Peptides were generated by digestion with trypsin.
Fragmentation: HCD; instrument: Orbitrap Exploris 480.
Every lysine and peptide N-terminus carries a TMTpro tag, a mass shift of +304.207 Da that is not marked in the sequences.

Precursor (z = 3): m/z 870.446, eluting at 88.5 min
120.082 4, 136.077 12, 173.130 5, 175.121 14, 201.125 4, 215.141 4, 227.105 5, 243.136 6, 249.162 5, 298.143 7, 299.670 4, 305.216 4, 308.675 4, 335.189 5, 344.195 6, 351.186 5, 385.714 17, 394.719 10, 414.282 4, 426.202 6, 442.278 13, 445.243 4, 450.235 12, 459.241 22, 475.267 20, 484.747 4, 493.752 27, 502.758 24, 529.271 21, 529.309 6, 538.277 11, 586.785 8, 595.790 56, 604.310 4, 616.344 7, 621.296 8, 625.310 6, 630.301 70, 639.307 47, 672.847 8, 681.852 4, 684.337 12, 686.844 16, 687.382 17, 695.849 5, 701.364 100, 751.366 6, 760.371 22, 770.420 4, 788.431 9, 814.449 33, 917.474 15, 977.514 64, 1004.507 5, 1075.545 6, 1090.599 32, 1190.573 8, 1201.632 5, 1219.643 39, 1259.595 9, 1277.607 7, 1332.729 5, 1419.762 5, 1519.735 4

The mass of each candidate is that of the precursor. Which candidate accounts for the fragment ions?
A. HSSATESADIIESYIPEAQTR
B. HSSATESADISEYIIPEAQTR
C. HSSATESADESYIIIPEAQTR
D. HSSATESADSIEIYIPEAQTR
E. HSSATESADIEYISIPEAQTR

Candidate D. Matched b and y ions per candidate: 24 for A, 28 for B, 23 for C, 32 for D and 23 for E.

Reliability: confident, 99%
Peak labels:
m/z 175.121: y1+
m/z 475.267: y4+
m/z 604.310: y5+
m/z 701.364: y6+
m/z 351.186: y6++
m/z 814.449: y7+
m/z 977.514: y8+
m/z 1090.599: y9+
m/z 1219.643: y10+
m/z 1332.729: y11+
m/z 1419.762: y12+
m/z 442.278: b1+
m/z 529.309: b2+
m/z 616.344: b3+
m/z 308.675: b3++
m/z 687.382: b4+
m/z 344.195: b4++
m/z 788.431: b5+
m/z 394.719: b5++
m/z 917.474: b6+
m/z 459.241: b6++
m/z 1004.507: b7+
m/z 502.758: b7++
m/z 1075.545: b8+
m/z 538.277: b8++
m/z 1190.573: b9+
m/z 595.790: b9++
m/z 1277.607: b10+
m/z 639.307: b10++
m/z 695.849: b11++
m/z 1519.735: b12+
m/z 760.371: b12++
m/z 684.337: y6-NH3+
m/z 1201.632: y10-H2O+
m/z 299.670: b3-H2O++
m/z 335.189: b4-H2O++
m/z 770.420: b5-H2O+
m/z 385.714: b5-H2O++
m/z 450.235: b6-H2O++
m/z 493.752: b7-H2O++
m/z 529.271: b8-H2O++
m/z 586.785: b9-H2O++
m/z 1259.595: b10-H2O+
m/z 630.301: b10-H2O++
m/z 686.844: b11-H2O++
m/z 751.366: b12-H2O++
m/z 414.282: a1+
m/z 173.130: internal SI-CO
m/z 201.125: internal SI
m/z 215.141: internal IE-CO
m/z 227.105: internal PE
m/z 243.136: internal IE
m/z 298.143: internal PEA
m/z 426.202: internal PEAQ
m/z 136.077: Y immonium
m/z 305.216: intact tag